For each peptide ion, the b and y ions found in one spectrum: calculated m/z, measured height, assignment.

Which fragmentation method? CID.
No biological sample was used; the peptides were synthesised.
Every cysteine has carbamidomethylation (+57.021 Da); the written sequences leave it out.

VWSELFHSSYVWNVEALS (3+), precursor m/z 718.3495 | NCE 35
219.134 1 y2
286.155 34 b2
290.171 5 y3
373.187 3 b3
419.214 21 y4
450.224 16 b7^2
493.740 9 b8^2
518.282 28 y5
537.256 8 b9^2
615.314 18 b5
618.788 72 b10^2
632.325 23 y6
668.322 100 b11^2
696.333 35 y12^2
761.362 35 b12^2
762.382 22 b6
769.867 9 y13^2
818.383 86 b13^2
818.404 86 y7
826.409 16 y14^2
890.931 9 y15^2
899.441 24 b7
917.473 35 y8
986.473 2 b8
1024.499 9 b17^2
1027.486 9 y17^2
1073.505 7 b9
1080.536 6 y9
1167.568 2 y10
1236.568 28 b10
1335.637 17 b11
1521.716 2 b12
1538.727 1 y13

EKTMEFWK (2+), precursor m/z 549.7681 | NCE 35
258.145 6 b2
305.155 1 y4^2
333.192 11 y2
359.193 4 b3
383.676 1 b6^2
421.199 1 y6^2
476.715 4 b7^2
480.261 29 y3
485.247 28 y7^2
490.233 3 b4
609.303 20 y4
619.276 4 b5
740.344 24 y5
766.344 2 b6
841.391 100 y6
952.423 8 b7
969.486 1 y7

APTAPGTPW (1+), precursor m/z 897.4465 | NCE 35
270.145 1 b3
302.150 29 y2
341.182 3 b4
403.198 3 y3
438.235 1 b5
460.219 1 y4
495.256 4 b6
557.272 100 y5
596.304 66 b7
628.309 27 y6
693.357 3 b8
729.357 2 y7
826.409 3 y8

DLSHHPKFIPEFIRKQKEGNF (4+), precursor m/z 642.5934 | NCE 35
197.428 1 b5^3
227.108 2 b4^2
229.118 7 b2
280.129 1 y2
284.152 1 y7^3
297.648 1 y5^2
316.150 2 b3
321.500 1 b8^3
336.186 1 y8^3
337.151 1 y3
344.164 8 b6^2
391.545 1 b10^3
408.212 9 b7^2
434.559 1 b11^3
453.209 5 b4
465.917 1 y11^3
466.193 1 y4
481.746 6 b8^2
483.582 2 b12^3
503.775 3 y8^2
521.277 3 b13^3
535.963 3 y13^3
560.317 6 y9^2
573.311 8 b14^3
590.268 29 b5
594.288 6 y5
633.851 28 y10^2
651.336 5 b11^2
658.695 2 b16^3
687.321 2 b6
698.373 8 y11^2
701.393 4 b17^3
722.347 2 y6
724.870 2 b12^2
746.899 100 y12^2
751.408 24 y18^3
763.415 7 b19^3
801.429 8 b20^3
803.441 13 y13^2
815.416 7 b7
850.442 17 y7
859.462 2 b14^2
876.975 76 y14^2
923.510 1 b15^2
941.023 8 y15^2
962.484 1 b8
987.539 1 b16^2
989.549 46 y16^2
1006.543 1 y8
1051.587 1 b17^2
1058.078 11 y17^2
1075.568 6 b9
1116.108 1 b18^2
1119.627 1 y9
1126.608 1 y18^2
1144.619 1 b19^2
1201.640 1 b20^2
1226.666 1 y20^2
1266.695 1 y10
1301.664 1 b11
1395.738 1 y11
1492.791 1 y12
1605.875 1 y13
1752.943 1 y14

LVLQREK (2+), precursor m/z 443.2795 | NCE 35
147.113 4 y1
213.160 26 b2
276.155 2 y2
280.661 2 y4^2
326.244 5 b3
337.203 60 y5^2
370.227 3 b6^2
386.737 67 y6^2
432.257 9 y3
454.302 1 b4
560.315 23 y4
610.404 4 b5
673.399 100 y5
739.446 14 b6
772.468 8 y6

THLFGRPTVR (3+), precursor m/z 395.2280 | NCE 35
120.061 1 b2^2
137.597 1 y2^2
175.119 5 y1
176.603 1 b3^2
188.121 1 y3^2
236.648 1 y4^2
239.114 65 b2
250.137 1 b4^2
274.187 1 y2
278.648 1 b5^2
314.698 1 y5^2
343.209 12 y6^2
352.198 18 b3
375.235 24 y3
405.224 1 b7^2
416.743 100 y7^2
455.748 3 b8^2
499.266 2 b4
505.283 3 b9^2
541.815 9 y9^2
556.288 1 b5
628.389 1 y5
685.410 1 y6
712.389 1 b6
832.479 1 y7
910.489 1 b8

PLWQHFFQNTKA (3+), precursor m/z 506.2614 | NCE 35
160.102 1 y3^2
211.144 7 b2
217.124 1 y4^2
218.150 2 y2
281.153 1 y5^2
319.198 2 y3
331.674 11 b5^2
354.687 1 y6^2
397.223 2 b3
405.208 10 b6^2
428.222 7 y7^2
433.241 4 y4
478.742 6 b7^2
496.751 8 y8^2
525.282 3 b4
542.772 3 b8^2
560.780 2 y9^2
561.299 8 y5
599.793 10 b9^2
650.317 12 b10^2
653.820 100 y10^2
662.341 11 b5
708.367 15 y6
710.362 37 y11^2
714.365 2 b11^2
809.409 2 b6
855.436 8 y7
956.478 1 b7
992.495 5 y8
1084.536 1 b8
1120.553 1 y9
1198.579 1 b9
1299.627 1 b10

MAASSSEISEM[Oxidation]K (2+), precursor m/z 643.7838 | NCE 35
203.085 9 b2
274.122 22 b3
294.148 14 y2
361.154 13 b4
376.678 2 y6^2
420.194 2 y7^2
423.191 15 y3
448.186 12 b5
463.710 4 y8^2
507.226 10 y9^2
510.223 100 y4
535.218 4 b6
542.745 45 y10^2
578.264 18 y11^2
623.307 38 y5
664.261 8 b7
752.349 24 y6
777.345 44 b8
839.382 38 y7
864.377 11 b9
926.414 48 y8
993.419 8 b10
1013.446 52 y9
1084.483 41 y10
1140.455 17 b11
1155.520 9 y11

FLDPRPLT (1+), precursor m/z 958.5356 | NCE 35
330.202 1 y3
376.187 1 b3
473.239 1 b4
486.303 1 y4
583.356 100 y5
629.341 2 b5
698.383 1 y6
726.393 1 b6
811.467 1 y7
839.477 2 b7

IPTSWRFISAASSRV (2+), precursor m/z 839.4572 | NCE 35
274.187 1 y2
312.192 1 b3
339.182 1 y7^2
361.219 1 y3
399.224 2 b4
448.251 1 y4
469.259 1 y9^2
501.282 1 b8^2
519.289 1 y5
544.798 1 b9^2
547.309 1 y10^2
580.317 1 b10^2
585.303 1 b5
590.326 1 y6
640.349 1 y11^2
659.351 1 b12^2
677.358 4 y7
683.865 2 y12^2
702.867 1 b13^2
734.389 2 y13^2
741.404 2 b6
780.918 11 b14^2
782.915 4 y14^2
790.442 100 y8
888.473 1 b7
937.510 5 y9
1001.557 2 b8
1088.589 1 b9
1093.611 1 y10
1159.626 1 b10
1230.663 2 b11
1279.691 1 y11
1317.695 1 b12
1404.727 1 b13
1467.770 1 y13

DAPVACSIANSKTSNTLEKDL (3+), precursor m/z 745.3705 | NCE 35
247.129 1 y2
284.124 4 b3
309.179 1 y5^2
375.224 2 y3
383.193 8 b4
454.230 6 b5
460.240 4 y8^2
504.266 3 y4
510.764 3 y9^2
574.812 3 y10^2
607.795 6 b12^2
614.260 25 b6
617.350 6 y5
618.328 11 y11^2
658.319 13 b13^2
675.349 17 y12^2
701.292 63 b7
701.835 63 b14^2
710.868 13 y13^2
718.398 12 y6
767.410 9 y14^2
809.380 2 b16^2
810.926 17 y15^2
814.376 5 b8
832.441 4 y7
865.923 6 b17^2
885.413 50 b9
890.941 47 y16^2
919.473 5 y8
926.459 59 y17^2
930.444 14 b18^2
975.994 32 y18^2
994.491 7 b19^2
999.456 6 b10
1020.521 5 y9
1024.520 100 y19^2
1052.005 9 b20^2
1086.488 8 b11
1148.616 1 y10
1214.583 5 b12
1235.648 1 y11
1402.663 1 b14

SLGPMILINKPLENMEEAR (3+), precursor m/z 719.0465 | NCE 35
246.156 3 y2
258.145 1 b3
318.145 1 y5^2
355.198 1 b4
375.166 3 y6^2
375.199 3 y3
439.687 2 y7^2
486.238 2 b5
496.229 1 y8^2
504.241 8 y4
534.318 1 b10^2
544.756 17 y9^2
599.322 11 b6
608.803 9 y10^2
635.282 5 y5
639.386 1 b12^2
665.825 28 y11^2
712.406 2 b7
749.325 7 y6
760.929 2 b14^2
778.909 64 y13^2
825.490 3 b8
826.449 4 b15^2
835.451 22 y14^2
878.367 7 y7
890.970 1 b16^2
900.971 5 y15^2
939.533 3 b9
949.497 24 y16^2
955.492 2 b17^2
978.008 100 y17^2
991.010 2 b18^2
991.451 4 y8
1034.550 1 y18^2
1067.628 2 b10
1088.504 12 y9
1164.681 1 b11
1216.599 1 y10
1277.765 1 b12
1330.642 1 y11
1406.808 1 b13

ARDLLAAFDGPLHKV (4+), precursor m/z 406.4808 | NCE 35
118.086 1 y1
166.113 1 y4^3
172.090 1 b3^2
192.124 1 y3^2
198.464 1 y5^3
228.632 1 b4^2
246.181 1 y2
248.666 1 y4^2
285.174 18 b5^2
304.836 6 y8^3
320.692 16 b6^2
325.703 8 y6^2
328.515 18 y9^3
343.172 2 b3
352.194 52 y10^3
356.211 8 b7^2
383.216 9 y7^2
383.240 9 y3
389.889 9 y11^3
427.584 1 y12^3
429.745 2 b8^2
456.257 51 b4
456.751 51 y8^2
459.914 1 b13^3
465.926 1 y13^3
487.259 4 b9^2
492.269 39 y9^2
496.324 1 y4
527.788 100 y10^2
564.296 1 b11^2
569.341 18 b5
584.330 5 y11^2
593.377 1 y5
640.378 7 b6
650.398 2 y6
698.385 1 y13^2
711.415 2 b7
765.425 1 y7
912.494 1 y8

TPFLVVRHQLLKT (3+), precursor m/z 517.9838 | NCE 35
181.126 1 y3^2
199.108 11 b2
248.160 4 y2
301.697 1 y5^2
346.176 13 b3
361.245 3 y3
370.227 1 y6^2
407.253 6 b7^2
448.277 9 y7^2
459.260 12 b4
474.329 2 y4
475.782 4 b8^2
497.811 52 y8^2
539.811 12 b9^2
547.346 85 y9^2
558.329 6 b5
596.353 18 b10^2
602.387 9 y5
603.888 71 y10^2
652.896 43 b11^2
657.397 2 b6
677.422 100 y11^2
716.943 79 b12^2
725.948 39 y12^2
739.446 4 y6
813.498 1 b7
895.547 1 y7
950.557 2 b8
994.616 1 y8
1078.616 1 b9
1093.684 1 y9
1191.700 1 b10